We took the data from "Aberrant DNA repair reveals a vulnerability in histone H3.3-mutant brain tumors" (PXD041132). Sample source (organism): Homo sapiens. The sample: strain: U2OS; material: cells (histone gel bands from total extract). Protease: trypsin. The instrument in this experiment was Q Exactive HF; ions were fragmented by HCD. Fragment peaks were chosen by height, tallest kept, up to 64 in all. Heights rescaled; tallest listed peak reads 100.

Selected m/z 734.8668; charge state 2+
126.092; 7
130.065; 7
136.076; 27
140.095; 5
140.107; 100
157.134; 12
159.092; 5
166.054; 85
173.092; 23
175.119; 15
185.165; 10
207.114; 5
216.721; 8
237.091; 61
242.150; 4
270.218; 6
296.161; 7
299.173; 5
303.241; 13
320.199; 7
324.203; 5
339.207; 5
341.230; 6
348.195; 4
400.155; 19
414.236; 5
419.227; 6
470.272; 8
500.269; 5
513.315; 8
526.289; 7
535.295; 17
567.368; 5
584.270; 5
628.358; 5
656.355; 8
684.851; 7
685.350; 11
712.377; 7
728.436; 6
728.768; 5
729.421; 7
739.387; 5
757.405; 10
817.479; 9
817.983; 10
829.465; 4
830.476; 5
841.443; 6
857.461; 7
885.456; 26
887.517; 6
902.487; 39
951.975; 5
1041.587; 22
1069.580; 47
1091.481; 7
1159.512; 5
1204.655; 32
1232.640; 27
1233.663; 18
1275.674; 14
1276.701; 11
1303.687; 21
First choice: IAREWTQK[+56.0262]YAM[+15.9949] (medium); LAREWTQK[+56.0262]YAM[+15.9949] (very low)
I/L variants: identical fragment masses.
Assigned peaks for the leading candidate: {"136.08": "immonium Y", "157.13": "a2", "159.09": "immonium W", "166.05": "y1", "173.09": "y2-CH4SO", "237.09": "y2", "320.20": "int K[+56.0262]Y-CO", "324.20": "b3-NH3", "341.23": "b3", "348.20": "int K[+56.0262]Y", "400.16": "y3", "414.24": "int TQK[+56.0262]", "419.23": "int K[+56.0262]YA", "470.27": "b4", "526.29": "b8-H2O^2", "535.30": "b8^2", "584.27": "y4", "628.36": "a5", "656.36": "b5", "739.39": "b6-H2O", "757.41": "b6", "857.46": "a7", "885.46": "b7", "1041.59": "a8", "1069.58": "b8", "1204.66": "a9", "1232.64": "b9", "1303.69": "b10"}